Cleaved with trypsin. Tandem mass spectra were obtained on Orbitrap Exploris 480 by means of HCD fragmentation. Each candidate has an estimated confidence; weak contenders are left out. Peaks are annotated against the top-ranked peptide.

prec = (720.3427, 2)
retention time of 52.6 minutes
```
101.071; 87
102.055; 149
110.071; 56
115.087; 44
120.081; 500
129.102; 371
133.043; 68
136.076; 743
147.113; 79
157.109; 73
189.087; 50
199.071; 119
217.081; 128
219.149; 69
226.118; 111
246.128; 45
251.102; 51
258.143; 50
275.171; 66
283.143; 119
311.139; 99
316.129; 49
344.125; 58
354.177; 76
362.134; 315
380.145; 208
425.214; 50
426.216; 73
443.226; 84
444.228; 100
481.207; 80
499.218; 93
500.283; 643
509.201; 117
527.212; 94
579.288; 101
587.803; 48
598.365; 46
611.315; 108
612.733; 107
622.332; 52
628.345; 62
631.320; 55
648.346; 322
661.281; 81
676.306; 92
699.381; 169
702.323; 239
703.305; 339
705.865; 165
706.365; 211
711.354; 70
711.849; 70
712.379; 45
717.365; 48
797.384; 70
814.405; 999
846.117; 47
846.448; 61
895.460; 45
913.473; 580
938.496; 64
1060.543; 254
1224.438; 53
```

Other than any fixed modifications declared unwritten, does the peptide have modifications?
None.

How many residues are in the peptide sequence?
12 residues long.

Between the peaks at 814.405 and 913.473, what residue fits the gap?
The residue matching the gap of 99.068 is valine (V), residue mass 99.068.

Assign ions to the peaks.
147.113 is y1, 275.171 is y2, 500.283 is y4, 628.345 is y5, 699.381 is y6, 814.405 is y7, 913.473 is y8, 1060.543 is y9, 217.081 is b2, 380.145 is b3, 527.212 is b4, 129.102 is y1-H2O, 258.143 is y2-NH3, 611.315 is y5-NH3, 797.384 is y7-NH3, 895.460 is y8-H2O, 199.071 is b2-H2O, 362.134 is b3-H2O, 509.201 is b4-H2O, 102.055 is a1, 189.087 is a2, 499.218 is a4, 226.118 is int. QP, 251.102 is int. SY, 283.143 is int. YF-CO, 311.139 is int. YF, 354.177 is int. QPQ, 425.214 is int. AQPQ, 101.071 is imm. Q, 120.081 is imm. F, 136.076 is imm. Y

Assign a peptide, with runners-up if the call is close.
ESYFVDAQPQQK, probability 99%

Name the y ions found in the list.
y1, y2, y4, y5, y6, y7, y8 and y9.

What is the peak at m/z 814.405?
The ion y7 gives the peak at m/z 814.405; it corresponds to the last 7 residues (DAQPQQK), charge 1+.

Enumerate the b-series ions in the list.
b2, b3 and b4.